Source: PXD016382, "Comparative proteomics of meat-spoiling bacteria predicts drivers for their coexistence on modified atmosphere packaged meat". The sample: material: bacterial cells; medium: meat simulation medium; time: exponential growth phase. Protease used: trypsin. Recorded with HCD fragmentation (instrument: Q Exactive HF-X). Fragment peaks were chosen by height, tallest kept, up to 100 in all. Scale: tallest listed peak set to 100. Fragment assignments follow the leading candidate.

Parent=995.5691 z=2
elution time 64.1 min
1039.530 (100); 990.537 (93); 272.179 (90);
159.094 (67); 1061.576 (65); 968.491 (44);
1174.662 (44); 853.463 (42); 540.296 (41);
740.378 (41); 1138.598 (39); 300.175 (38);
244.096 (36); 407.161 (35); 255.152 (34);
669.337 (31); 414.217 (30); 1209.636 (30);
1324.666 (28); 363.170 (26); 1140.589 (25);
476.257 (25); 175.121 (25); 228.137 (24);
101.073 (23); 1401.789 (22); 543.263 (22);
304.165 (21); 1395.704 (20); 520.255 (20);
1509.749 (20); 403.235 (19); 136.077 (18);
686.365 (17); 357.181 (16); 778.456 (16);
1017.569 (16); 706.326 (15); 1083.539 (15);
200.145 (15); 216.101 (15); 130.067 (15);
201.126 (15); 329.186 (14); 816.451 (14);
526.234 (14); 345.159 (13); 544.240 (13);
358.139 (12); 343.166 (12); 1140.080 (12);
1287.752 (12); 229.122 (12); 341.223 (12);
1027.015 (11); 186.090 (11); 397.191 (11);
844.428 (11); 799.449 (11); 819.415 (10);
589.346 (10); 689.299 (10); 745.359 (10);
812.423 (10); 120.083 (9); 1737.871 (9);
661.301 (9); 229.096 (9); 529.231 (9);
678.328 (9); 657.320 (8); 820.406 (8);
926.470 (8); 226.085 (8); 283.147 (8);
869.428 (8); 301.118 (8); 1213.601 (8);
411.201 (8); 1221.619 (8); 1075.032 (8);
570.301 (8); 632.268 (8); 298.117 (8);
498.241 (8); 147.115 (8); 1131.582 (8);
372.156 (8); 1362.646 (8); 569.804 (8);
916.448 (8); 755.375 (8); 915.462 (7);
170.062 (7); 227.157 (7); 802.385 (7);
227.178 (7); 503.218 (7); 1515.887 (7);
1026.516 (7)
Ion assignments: [(147.115, "y(1)"), (778.456, "y(7)"), (990.537, "y(9)"), (1061.576, "y(10)"), (1174.662, "y(11)"), (1287.752, "y(12)"), (1401.789, "y(13)"), (363.170, "b(3)"), (476.257, "b(4)"), (589.346, "b(5)"), (345.159, "b(3)-H2O"), (686.365, "b(6)-NH3"), (799.449, "b(7)-NH3"), (101.073, "Imm-Q"), (120.083, "Imm-F"), (136.077, "Imm-Y")]
Candidate: FSQLLNLLAPDGQYALVK, near certain, 99%
Modified residues: none
Elemental formula: C93H148N22O26
Calculated monoisotopic mass: 1989.0935 Da
Error: +15.1 ppm
Share of listed intensity explained: 21%
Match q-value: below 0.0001
Neutral mass: 1989.124 Da
Stretches of unproven order: F1-Q3, P10-D11, G12-V17